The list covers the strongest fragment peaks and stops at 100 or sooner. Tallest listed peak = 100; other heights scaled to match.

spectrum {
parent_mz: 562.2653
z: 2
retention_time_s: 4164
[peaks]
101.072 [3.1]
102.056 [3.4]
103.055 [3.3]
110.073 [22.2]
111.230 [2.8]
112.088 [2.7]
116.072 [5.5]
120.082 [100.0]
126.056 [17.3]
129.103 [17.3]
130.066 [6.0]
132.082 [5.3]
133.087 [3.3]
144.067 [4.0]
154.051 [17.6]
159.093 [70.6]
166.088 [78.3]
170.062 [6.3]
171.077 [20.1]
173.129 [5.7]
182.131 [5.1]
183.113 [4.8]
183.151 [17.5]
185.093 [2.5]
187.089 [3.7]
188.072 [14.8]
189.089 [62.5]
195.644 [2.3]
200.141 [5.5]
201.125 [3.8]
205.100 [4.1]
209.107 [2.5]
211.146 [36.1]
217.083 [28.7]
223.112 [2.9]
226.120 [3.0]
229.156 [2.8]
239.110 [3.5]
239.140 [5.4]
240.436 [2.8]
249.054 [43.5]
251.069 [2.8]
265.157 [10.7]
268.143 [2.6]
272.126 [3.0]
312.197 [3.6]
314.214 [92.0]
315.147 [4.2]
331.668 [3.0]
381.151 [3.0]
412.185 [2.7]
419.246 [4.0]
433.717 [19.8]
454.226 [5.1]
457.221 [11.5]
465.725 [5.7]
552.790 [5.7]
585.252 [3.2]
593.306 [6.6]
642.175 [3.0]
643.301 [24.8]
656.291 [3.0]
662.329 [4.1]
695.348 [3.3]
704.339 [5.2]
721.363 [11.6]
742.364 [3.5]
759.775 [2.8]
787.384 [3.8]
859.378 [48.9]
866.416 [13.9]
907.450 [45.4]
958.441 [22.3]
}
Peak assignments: 166.088 y1 +F, 265.157 y2 +V, 593.306 y5 +RGD, 721.363 y6 +Q, 907.450 y7 +W, 454.226 y7(2+), 217.083 b2 +SE, 859.378 b7, 958.441 b8 +V, 704.339 y6-17, 189.089 a2, 272.126 int(GDV), 315.147 int(WQ), 457.221 int(QRGD), 101.072 imm. Q, 102.056 imm. E, 112.088 imm. R-17, 120.082 imm. F, 159.093 imm. W
Assignment: SEWQRGDVF, probability 99%
Calculated monoisotopic mass: 1122.5094 Da; Mass error: +5.9 ppm; Intensity explained: 51%; Precursor neutral mass: 1122.516 Da; Cleavage: one end was not made by the enzyme

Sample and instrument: Sample origin: Oryctolagus sp. 'Rabbit_OD'. Sample details: material: purified SUMO-remnant antibody; treatment: cross-linked with NQTGG peptide (DSS). Peptides were generated by digestion with chymotrypsin.